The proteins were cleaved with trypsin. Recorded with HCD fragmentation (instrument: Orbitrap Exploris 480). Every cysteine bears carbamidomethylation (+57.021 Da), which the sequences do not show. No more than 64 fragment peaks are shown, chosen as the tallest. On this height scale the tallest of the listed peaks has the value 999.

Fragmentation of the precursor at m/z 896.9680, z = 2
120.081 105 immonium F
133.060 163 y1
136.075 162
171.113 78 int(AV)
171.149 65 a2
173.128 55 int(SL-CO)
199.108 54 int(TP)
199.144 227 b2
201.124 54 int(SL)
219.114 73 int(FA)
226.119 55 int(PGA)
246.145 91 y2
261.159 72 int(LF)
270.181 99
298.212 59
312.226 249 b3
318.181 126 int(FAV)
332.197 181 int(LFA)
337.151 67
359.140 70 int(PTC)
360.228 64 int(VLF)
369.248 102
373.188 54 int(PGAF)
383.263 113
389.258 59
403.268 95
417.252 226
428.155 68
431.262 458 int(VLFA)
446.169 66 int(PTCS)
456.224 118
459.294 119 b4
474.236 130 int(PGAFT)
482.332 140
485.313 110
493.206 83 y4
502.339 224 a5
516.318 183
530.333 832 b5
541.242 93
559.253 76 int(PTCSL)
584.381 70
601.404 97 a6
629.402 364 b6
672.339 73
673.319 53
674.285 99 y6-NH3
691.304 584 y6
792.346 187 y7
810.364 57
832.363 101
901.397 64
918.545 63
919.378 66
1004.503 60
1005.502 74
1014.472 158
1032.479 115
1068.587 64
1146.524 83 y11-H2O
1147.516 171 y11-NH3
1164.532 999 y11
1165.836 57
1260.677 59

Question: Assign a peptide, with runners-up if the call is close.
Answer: {"VVLFAVPGAFTPTCSLN": "99%"}

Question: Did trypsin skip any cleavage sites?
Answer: None were missed.